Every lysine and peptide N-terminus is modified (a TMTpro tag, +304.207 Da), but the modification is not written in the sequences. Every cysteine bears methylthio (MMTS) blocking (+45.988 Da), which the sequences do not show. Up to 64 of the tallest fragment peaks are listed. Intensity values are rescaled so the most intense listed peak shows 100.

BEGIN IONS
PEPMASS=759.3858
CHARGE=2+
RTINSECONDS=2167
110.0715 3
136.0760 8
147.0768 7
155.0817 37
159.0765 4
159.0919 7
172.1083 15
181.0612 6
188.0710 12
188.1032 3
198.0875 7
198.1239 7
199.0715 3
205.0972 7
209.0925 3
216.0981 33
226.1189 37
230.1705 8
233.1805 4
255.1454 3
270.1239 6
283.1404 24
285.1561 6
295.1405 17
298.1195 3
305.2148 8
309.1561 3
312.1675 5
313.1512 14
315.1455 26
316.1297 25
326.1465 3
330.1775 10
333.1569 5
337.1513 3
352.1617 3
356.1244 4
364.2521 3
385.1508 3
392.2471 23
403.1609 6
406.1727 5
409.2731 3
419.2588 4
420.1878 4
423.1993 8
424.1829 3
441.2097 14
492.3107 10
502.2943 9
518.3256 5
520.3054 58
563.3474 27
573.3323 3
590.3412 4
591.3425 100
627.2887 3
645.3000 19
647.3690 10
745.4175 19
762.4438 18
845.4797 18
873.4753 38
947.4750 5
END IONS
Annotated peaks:
205.0972,y1 +W
333.1569,y2 +Q
420.1878,y3 +S
645.3000,y6 +PGA
392.2471,b1 +S
520.3054,b2 +Q
591.3425,b3 +A
745.4175,b5 +PG
873.4753,b6 +Q
315.1455,y2-H2O
316.1297,y2-NH3
403.1609,y3-NH3
627.2887,y6-H2O
502.2943,b2-H2O
573.3323,b3-H2O
364.2521,a1
492.3107,a2
563.3474,a3
845.4797,a6
155.0817,internal PG
159.0765,internal AS
188.1032,internal SQ-CO
198.0875,internal SQ-H2O
198.1239,internal QP-CO
216.0981,internal SQ
226.1189,internal QP
283.1404,internal PGQ
313.1512,internal PGAS
441.2097,internal PGASQ
159.0919,W immonium
305.2148,whole tag
Possible identities:
1. SQAPGQPGASQW - 0.99
Molecular formula: C60[13C]7H101N17[15N]2O21 | Calculated mass: 1516.7595 Da | Mass error: -1.6 ppm | Bonds covered: 8 of 11 | From protein: DAZ-associated protein 1 (DAZAP1, Q96EP5) | Organism: Homo sapiens | Observed mass: 1516.757 Da | Peptide ends: one end was not made by the enzyme

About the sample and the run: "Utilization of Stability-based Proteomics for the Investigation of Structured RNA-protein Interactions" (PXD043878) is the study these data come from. The sample under study is from Homo sapiens. Sample conditions: strain: LNCaP; material: nuclear lysate. Proteolytic enzyme: trypsin. The mass spectrometer used was Orbitrap Exploris 480, with HCD as the fragmentation method.